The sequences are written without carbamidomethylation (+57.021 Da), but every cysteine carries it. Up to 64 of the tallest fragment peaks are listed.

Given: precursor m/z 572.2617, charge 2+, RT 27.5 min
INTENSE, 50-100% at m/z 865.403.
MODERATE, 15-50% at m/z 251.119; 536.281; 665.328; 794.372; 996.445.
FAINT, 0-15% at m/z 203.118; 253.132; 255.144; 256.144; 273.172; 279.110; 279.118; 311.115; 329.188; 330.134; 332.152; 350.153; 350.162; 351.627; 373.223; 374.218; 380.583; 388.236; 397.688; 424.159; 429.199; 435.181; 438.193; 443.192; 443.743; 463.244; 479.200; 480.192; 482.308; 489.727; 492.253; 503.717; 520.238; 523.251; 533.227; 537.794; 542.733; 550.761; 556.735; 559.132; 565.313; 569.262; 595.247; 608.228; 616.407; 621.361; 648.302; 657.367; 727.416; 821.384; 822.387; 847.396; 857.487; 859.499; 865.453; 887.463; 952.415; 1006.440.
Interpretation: FMAEEYTPR, probability 0.99
Modifications: none
Elemental formula: C51H74N12O16S
Calculated monoisotopic mass: 1142.5066 Da
Precursor mass error: +1.9 ppm
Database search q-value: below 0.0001
Protein match: Conserved hypothetical cytosolic protein (CCNA_01109, A0A0H3C8N6)
Location: 244-252
Neutral mass: 1142.509 Da
Order not fixed by the main ion series: T7-R9
Fragment matches:
a(2) 251.119
y(2)-17 255.144
b(2) 279.118
b(3) 350.153
y(3) 373.223
y(6)^2+ 397.688
b(4) 479.200
y(8)-18^2+ 489.727
y(4) 536.281
b(5) 608.228
y(5)-17 648.302
y(5) 665.328
y(6) 794.372
y(7)-18 847.396
y(7) 865.403
y(8) 996.445

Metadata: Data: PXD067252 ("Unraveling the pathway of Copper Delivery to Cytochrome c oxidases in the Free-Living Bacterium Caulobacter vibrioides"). Taxonomy: Caulobacter vibrioides NA1000. Experimental condition: strain: NA1000; material: whole cells. enzyme=trypsin. What were the spectra measured on? timsTOF Pro.